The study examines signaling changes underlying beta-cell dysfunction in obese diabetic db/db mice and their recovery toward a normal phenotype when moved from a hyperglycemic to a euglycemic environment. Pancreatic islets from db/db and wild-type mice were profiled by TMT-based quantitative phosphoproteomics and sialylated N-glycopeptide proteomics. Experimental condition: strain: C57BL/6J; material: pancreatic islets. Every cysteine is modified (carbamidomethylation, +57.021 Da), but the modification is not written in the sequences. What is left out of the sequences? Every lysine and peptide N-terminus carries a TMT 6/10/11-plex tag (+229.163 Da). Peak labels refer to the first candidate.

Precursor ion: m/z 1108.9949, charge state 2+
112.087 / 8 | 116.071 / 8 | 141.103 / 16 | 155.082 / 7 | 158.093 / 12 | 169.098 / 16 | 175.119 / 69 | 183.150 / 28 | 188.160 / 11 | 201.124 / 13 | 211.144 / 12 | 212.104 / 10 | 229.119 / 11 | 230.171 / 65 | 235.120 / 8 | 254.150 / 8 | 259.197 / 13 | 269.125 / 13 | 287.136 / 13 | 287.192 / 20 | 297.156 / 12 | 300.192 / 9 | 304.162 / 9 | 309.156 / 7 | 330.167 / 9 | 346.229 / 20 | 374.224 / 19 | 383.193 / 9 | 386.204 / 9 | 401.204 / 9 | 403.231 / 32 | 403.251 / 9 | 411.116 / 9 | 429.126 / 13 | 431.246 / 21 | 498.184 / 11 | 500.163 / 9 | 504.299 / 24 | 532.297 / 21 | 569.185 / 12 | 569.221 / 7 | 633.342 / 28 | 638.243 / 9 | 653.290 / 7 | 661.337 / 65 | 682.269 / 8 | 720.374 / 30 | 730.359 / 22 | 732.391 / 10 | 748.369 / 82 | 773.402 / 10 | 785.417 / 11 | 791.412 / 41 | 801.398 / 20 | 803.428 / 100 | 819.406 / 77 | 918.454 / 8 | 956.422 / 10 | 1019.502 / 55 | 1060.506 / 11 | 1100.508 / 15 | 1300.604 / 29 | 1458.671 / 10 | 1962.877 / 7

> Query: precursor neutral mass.
Taking the proton mass 1.00728 off the m/z and then multiplying by 2 gives 2215.975 Da.

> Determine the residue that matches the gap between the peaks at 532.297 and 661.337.
Measured gap 129.040 versus residue mass 129.043: a match to glutamate (E).

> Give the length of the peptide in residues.
19 residues.

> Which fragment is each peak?
112.087 -> Imm-R-NH3, 141.103 -> internal AP-CO, 158.093 -> y_1-NH3, 169.098 -> internal AP, 175.119 -> y_1, 201.124 -> internal SL, 229.119 -> internal EV, 230.171 -> tag ion, 259.197 -> a_1, 287.136 -> y_2-NH3, 287.192 -> b_1, 304.162 -> y_2, 330.167 -> internal SLE, 346.229 -> a_2, 374.224 -> b_2, 386.204 -> y_3-NH3, 401.204 -> internal ASLE, 403.231 -> y_3, 403.251 -> a_3, 431.246 -> b_3, 504.299 -> a_4, 532.297 -> b_4, 633.342 -> a_5, 661.337 -> b_5, 720.374 -> a_6, 730.359 -> b_6-H2O, 732.391 -> y_6, 748.369 -> b_6, 785.417 -> y_7-H2O, 791.412 -> a_7, 801.398 -> b_7-H2O, 803.428 -> y_7, 819.406 -> b_7, 918.454 -> y_8, 1019.502 -> y_9, 1300.604 -> y_12-H3PO4, 1458.671 -> y_14-H3PO4

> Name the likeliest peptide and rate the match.
GSGTESAPS[Phospho]DTDASLEVER (secure, 98%)

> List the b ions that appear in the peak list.
b1, b2, b3, b4, b5, b6 and b7.